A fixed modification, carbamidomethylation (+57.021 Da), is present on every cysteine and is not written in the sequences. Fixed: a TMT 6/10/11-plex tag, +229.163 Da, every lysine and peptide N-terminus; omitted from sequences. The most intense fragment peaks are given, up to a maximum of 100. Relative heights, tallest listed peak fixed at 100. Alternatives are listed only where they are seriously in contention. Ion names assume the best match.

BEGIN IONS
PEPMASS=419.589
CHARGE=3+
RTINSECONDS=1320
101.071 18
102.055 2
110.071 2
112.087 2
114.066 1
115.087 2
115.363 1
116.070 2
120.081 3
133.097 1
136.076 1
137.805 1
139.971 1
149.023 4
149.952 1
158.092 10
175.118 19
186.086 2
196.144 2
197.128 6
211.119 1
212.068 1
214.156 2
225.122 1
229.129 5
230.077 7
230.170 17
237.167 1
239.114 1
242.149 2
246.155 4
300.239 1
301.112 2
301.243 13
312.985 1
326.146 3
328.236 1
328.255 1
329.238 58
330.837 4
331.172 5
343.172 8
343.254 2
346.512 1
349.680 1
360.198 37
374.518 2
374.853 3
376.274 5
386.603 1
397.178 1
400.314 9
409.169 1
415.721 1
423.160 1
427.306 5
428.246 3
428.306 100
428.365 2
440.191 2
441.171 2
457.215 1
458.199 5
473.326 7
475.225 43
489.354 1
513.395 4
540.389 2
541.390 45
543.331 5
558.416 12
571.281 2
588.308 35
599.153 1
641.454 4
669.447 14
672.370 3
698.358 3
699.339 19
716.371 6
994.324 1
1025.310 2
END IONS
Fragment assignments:
428.306: b2+
329.238: b1+
541.390: b3+
475.225: y4+
360.198: y3+
588.308: y5+
699.339: y6-NH3+
175.118: y1+
101.071: Imm-Q
230.170: cleaved tag
669.447: b4+
301.243: a1+
158.092: y1-NH3+
400.314: a2+
343.172: y3-NH3+
230.077: internal-DN
716.371: y6+
458.199: y4-NH3+
229.129: y2-NH3+
513.395: a3+
641.454: a4+
246.155: y2+
698.358: y6-H2O+
301.112: internal-DNA
571.281: y5-NH3+
186.086: internal-NA
112.087: Imm-R-NH3
214.156: internal-LQ-CO
242.149: internal-LQ
349.680: y6-H2O++
457.215: y4-H2O+
Best candidate: VVLQIDNAR - 99%
Modifications: only the fixed ones | Elemental formula: C52[13C]4H98N15[15N]O16 | Bond coverage: 8 of 8

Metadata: The sample comes from Gallus gallus. Conditions of this sample: strain: specific-pathogen-free chicken; material: bursa of Fabricius; fraction: 8. The protease used was trypsin. Which instrument and fragmentation? Q Exactive Plus and HCD.